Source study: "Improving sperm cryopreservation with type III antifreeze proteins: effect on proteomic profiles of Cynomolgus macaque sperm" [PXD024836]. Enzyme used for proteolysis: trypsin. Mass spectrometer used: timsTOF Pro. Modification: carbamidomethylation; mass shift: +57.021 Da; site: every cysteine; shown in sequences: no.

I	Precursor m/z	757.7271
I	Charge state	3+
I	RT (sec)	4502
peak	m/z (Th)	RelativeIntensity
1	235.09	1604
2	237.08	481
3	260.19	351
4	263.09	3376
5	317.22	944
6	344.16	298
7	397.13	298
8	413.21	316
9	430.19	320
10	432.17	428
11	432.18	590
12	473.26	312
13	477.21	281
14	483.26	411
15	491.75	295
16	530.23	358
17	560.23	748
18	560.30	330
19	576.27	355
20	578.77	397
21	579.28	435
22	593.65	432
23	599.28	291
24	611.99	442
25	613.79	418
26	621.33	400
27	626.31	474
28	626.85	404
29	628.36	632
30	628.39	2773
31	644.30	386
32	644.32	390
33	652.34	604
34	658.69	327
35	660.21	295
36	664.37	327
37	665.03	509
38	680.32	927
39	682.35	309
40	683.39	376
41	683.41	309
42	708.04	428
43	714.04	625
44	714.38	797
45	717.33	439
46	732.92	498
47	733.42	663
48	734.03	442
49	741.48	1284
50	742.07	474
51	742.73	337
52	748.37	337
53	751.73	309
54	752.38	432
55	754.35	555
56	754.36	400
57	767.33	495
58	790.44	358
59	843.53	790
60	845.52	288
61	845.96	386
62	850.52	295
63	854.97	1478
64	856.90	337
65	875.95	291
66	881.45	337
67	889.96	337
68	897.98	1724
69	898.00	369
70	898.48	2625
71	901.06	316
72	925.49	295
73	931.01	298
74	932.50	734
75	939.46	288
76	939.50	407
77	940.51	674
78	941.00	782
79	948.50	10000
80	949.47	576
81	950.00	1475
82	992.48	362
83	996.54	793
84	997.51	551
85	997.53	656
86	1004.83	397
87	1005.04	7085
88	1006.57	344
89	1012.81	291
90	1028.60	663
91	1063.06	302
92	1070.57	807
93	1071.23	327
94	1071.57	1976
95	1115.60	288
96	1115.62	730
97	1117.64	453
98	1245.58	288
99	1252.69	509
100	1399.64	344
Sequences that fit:
- MMITSQDVLHSWTIPTLGLK	secure, 99%
Molecular formula: C102H167N25O29S2
Calculated monoisotopic mass: 2270.1803 Da
Precursor mass error: -9.2 ppm
Explained intensity: 54%
Backbone bonds with an ion: 14 of 19
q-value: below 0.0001
Peaks accounted for: a2 = 235.09 | y2 = 260.19 | b2 = 263.09 | y3 = 317.22 | internal TSQD = 432.17 | b4 = 477.21 | b10^2 = 578.77 | b10^2 iso1 = 579.28 | y11^2 = 626.85 | y6 = 628.39 | y12^2 = 683.39 | y13^2 = 732.92 | y13^2 iso1 = 733.42 | y7 = 741.48 | precursor-H2O^3 = 751.73 | y14^2 = 790.44 | y15-NH3^2 = 845.96 | y16^2 = 897.98 | y16^2 iso1 = 898.48 | y17-H2O^2 = 939.50 | y17^2 = 948.50 | y18-NH3^2 = 996.54 | y18^2 = 1005.04 | y9 = 1028.60 | y19^2 = 1070.57 | y10 = 1115.62 | y11 = 1252.69